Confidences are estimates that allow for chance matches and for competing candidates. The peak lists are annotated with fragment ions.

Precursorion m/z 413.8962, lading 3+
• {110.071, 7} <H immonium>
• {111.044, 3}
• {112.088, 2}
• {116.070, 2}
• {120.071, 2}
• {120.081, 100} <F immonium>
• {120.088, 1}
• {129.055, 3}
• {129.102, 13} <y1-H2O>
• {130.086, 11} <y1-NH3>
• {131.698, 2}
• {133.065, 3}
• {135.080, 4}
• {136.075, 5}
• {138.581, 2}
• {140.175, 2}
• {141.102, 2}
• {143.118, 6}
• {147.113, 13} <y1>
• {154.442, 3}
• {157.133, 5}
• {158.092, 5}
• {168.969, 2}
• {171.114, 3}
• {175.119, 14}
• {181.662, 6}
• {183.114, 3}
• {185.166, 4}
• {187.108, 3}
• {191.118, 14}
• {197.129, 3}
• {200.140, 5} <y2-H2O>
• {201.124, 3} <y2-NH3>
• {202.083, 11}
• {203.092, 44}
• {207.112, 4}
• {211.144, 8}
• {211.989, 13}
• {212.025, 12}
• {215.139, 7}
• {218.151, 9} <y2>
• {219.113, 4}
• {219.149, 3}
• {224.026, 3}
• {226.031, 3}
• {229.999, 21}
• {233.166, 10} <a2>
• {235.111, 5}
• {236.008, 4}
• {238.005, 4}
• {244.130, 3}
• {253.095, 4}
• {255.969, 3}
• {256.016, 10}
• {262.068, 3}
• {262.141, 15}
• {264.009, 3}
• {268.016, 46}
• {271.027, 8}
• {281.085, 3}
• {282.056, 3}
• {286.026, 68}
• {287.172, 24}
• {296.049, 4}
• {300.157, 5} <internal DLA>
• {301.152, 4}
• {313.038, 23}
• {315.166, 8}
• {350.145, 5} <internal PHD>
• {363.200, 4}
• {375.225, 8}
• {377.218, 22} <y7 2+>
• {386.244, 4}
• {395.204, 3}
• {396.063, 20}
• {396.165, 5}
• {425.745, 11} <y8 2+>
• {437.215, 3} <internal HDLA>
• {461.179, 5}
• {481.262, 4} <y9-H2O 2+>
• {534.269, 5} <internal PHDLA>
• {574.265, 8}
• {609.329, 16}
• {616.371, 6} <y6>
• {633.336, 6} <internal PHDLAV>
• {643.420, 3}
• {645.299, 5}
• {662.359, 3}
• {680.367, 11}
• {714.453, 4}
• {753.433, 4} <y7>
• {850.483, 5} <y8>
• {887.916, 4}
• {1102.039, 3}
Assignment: FLEPHDLAVAK
Probability: 99%
Modifications: none; Formula: C58H90N14O16; Error: +0.7 ppm; Intensity explained: 30%; Source protein: DUF6036 domain-containing protein (Rv0743c, I6WZ83); Species: Mycobacterium tuberculosis; Observed mass: 1238.667 Da

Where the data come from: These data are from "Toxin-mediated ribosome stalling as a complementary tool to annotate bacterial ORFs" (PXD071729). The sample derives from Mycobacterium tuberculosis H37Rv. The peptides result from digestion with trypsin. The data come from Orbitrap Eclipse.